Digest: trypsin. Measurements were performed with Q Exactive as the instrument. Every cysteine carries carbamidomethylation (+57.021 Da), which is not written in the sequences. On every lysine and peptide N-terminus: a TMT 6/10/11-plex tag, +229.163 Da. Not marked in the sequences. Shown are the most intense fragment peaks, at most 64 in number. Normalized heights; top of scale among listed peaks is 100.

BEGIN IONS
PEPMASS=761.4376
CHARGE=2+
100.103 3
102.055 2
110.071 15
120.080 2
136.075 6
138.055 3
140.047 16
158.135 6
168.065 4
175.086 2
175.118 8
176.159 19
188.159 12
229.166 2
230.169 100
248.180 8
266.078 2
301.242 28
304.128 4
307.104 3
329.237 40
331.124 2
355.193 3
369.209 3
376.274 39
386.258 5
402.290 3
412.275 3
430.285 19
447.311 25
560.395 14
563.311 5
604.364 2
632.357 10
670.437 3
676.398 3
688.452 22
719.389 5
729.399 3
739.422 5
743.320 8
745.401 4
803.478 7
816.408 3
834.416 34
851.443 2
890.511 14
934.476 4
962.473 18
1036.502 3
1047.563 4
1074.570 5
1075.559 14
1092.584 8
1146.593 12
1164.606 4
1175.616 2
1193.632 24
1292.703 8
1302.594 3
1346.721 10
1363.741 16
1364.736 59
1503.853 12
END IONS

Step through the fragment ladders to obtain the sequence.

Precursor record: m/z 761.4376 | charge 2+ | neutral mass 1520.861 Da.

y series | from C-terminus | start H2O + H+ (19.018):
y1 376.274: +357.256 = K(+229.16)
y2 447.311: +71.037 = A
y3 560.395: +113.084 = L/I
y4 688.452: +128.057 = Q
y5 803.478: +115.026 = D
y6 890.511: +87.033 = S
y ion 1092.584: +202.073 = a gap that fits A + M, or D + S (order open)
y ion 1193.632: +101.048 = T
Delta mass, final y ion to intact peptide (MH+): 328.24 = V with the terminal +229.16

Start at 1.007 (a proton) and follow the b series from the N-terminus:
b1 329.237: +328.230 = V with the terminal +229.16
b2 430.285: +101.048 = T
b ion 632.357: +202.072 = a gap that fits A + M, or D + S (order open)
b ion 719.389: +87.032 = S
b ion 834.416: +115.027 = D
b ion 962.473: +128.057 = Q
b ion 1075.559: +113.086 = L/I
b ion 1146.593: +71.034 = A
Step from the last b ion to MH+ less water: 357.26 = K(+229.16)

Together the steps give VT[202.072 Da]SDQLAK, with each open stretch written as its mass. Any L could be I.

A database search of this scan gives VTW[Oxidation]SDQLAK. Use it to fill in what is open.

202.072 Da is W[Oxidation], whose residues add up to 202.074.
Total: 1520.860 Da calculated, 1520.861 Da from the precursor.

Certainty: 90%
Assignments: 230.169 cleaved tag, 301.242 a1, 304.128 internal TW[Oxidation], 329.237 b1, 331.124 internal SDQ, 376.274 y1, 402.290 a2, 412.275 b2-H2O, 430.285 b2, 447.311 y2, 560.395 y3, 604.364 a3, 632.357 b3, 688.452 y4, 719.389 b4, 803.478 y5, 816.408 b5-H2O, 834.416 b5, 890.511 y6, 934.476 a6, 962.473 b6, 1047.563 a7, 1074.570 y7-H2O, 1075.559 b7, 1092.584 y7, 1146.593 b8, 1175.616 y8-H2O, 1193.632 y8